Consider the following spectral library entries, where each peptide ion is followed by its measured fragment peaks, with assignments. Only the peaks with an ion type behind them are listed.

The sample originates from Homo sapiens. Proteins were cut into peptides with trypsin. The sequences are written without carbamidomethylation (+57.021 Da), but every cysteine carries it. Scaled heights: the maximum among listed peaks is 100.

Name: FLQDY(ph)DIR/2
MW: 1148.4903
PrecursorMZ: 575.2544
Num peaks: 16
244.093 5 internal QD
288.201 41 y_2
389.212 5 b_3
403.228 10 y_3
436.169 19 y_6-18(2+)
436.666 32 y_6-17(2+)
445.173 10 y_6(2+)
486.232 5 b_4-18
493.202 5 y_7-17(2+)
501.714 15 y_7(2+)
646.265 24 y_4
761.289 100 y_5
871.338 40 y_6-18
872.321 93 y_6-17
889.345 65 y_6
1002.429 20 y_7
Match confidence: 99%

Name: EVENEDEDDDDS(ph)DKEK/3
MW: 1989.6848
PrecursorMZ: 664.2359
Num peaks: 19
583.234 20 b_5-18
703.321 7 y_6-98
818.357 7 y_7-98
882.341 7 y_15-98(2+)
1146.381 27 y_9
1257.411 12 y_10-18
1275.430 29 y_10
1292.474 30 y_11-98
1390.454 65 y_11
1421.519 25 y_12-98
1501.479 20 y_12-18
1519.497 40 y_12
1535.562 34 y_13-98
1633.540 91 y_13
1664.600 59 y_14-98
1744.559 74 y_14-18
1762.584 100 y_14
1861.643 8 y_15
1990.702 25 p
Match confidence: 99%